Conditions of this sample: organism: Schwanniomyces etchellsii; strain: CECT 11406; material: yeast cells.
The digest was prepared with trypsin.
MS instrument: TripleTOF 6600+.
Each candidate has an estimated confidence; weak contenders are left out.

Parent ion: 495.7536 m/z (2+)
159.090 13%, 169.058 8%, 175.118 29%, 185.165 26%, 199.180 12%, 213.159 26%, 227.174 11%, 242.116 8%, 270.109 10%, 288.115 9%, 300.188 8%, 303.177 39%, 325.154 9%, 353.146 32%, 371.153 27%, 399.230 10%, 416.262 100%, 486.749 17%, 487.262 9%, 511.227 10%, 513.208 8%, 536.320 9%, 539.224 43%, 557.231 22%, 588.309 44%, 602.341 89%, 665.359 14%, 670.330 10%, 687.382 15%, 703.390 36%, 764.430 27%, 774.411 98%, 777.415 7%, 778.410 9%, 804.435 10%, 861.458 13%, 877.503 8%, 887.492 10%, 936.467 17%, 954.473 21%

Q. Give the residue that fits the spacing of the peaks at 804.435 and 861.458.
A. Gap 57.023: glycine (G), residue mass 57.021.

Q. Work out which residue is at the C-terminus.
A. Arginine (R)

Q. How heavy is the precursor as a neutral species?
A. 989.493 Da, obtained as 2 × (m/z − 1.00728).

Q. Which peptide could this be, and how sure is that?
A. EGTTWLQR - 0.99

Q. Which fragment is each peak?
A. 416.262 [y3] | 602.341 [y4] | 303.177 [y2] | 703.390 [y5] | 175.118 [y1] | 371.153 [b4-H2O] | 557.231 [b5-H2O] | 486.749 [precursor-H2O^2] | 159.090 [immonium W] | 861.458 [y7] | 804.435 [y6] | 270.109 [b3-H2O] | 169.058 [b2-H2O]

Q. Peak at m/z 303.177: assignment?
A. The identity of the m/z 303.177 peak is y2: the last 2 residues (QR), charge 1+.

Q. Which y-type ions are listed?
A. y1, y2, y3, y4, y5, y6 and y7.

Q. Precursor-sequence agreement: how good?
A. -0.4 ppm, based on a calculated m/z of 495.7538.